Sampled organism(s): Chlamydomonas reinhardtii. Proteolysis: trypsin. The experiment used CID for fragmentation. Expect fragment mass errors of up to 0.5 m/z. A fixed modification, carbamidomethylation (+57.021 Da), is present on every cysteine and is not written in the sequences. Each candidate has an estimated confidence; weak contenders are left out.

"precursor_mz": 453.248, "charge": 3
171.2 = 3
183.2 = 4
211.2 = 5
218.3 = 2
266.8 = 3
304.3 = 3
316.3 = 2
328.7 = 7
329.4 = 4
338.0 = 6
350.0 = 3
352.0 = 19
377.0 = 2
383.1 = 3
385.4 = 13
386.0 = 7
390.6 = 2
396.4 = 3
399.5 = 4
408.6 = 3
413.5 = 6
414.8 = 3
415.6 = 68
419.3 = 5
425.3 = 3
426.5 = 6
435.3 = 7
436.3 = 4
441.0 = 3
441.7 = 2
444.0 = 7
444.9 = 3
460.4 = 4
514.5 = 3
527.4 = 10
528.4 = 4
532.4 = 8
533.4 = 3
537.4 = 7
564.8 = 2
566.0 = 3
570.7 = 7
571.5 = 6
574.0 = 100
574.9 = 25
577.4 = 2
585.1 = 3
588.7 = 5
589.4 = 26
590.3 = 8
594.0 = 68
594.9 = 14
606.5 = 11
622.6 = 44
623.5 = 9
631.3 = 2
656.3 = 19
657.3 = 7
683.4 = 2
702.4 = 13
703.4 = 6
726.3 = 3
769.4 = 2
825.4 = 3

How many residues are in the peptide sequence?
Length: 12 residues.

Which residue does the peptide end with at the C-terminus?
Lysine [K].

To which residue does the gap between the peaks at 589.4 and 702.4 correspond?
A residue mass of 113.1, that of leucine or isoleucine (L/I), matches the observed gap of 113.0.

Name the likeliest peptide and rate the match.
RLADAELEELAK
Confidence: 99%

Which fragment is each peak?
ion	m/z
y4	460.4
y5	589.4
y6	702.4
y6(2+)	352.0
b5	527.4
b6	656.3
b6(2+)	328.7
b7	769.4
b7(2+)	385.4
b11(2+)	606.5
b5 M+1	528.4
y5 M+1	590.3
b6 M+1	657.3
y6 M+1	703.4

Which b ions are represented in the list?
b5, b6, b7 and b11.

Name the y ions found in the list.
y4, y5 and y6.

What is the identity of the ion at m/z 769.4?
m/z 769.4 is labelled b7, which refers to the first 7 residues (RLADAEL), charge 1+.

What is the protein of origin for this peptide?
Coiled-coil domain-containing protein (CHLRE_14g629500v5, A0A2K3CYL1), residues 68 to 79.